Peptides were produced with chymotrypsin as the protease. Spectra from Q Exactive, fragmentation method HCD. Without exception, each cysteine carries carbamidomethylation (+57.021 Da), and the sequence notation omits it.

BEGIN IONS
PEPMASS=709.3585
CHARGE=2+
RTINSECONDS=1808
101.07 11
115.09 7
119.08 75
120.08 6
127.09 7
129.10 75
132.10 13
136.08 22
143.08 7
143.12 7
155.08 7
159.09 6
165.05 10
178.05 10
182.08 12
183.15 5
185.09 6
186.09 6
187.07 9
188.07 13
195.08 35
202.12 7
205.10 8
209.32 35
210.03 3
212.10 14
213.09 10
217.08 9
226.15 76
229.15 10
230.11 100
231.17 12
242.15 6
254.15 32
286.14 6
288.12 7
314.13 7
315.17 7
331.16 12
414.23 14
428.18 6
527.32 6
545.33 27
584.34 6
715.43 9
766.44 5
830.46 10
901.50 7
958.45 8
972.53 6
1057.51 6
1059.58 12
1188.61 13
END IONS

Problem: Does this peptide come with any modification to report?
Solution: No, nothing to report.

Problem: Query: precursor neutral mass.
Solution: The neutral mass is 1416.702 Da, from (m/z − 1.00728) × 2.

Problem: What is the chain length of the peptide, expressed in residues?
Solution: The peptide is 14 residues long.

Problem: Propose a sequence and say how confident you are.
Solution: TQTDAADGIKGEVL
P(correct): 99%

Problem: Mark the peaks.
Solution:
230.11 → b2
545.33 → y5
212.10 → b2-H2O
414.23 → int(DGIK)
132.10 → y1
1188.61 → y12
231.17 → y2
331.16 → b3
101.07 → imm(Q)
213.09 → b2-NH3
830.46 → y8
715.43 → y7
315.17 → int(KGE)
288.12 → int(TDA)
202.12 → a2
901.50 → y9
314.13 → b3-NH3
428.18 → b4-H2O
527.32 → y5-H2O
286.14 → int(DGI)
972.53 → y10

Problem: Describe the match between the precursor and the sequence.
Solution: Calculated m/z: 709.3621; error: -5.1 ppm.

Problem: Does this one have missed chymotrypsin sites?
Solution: It has none.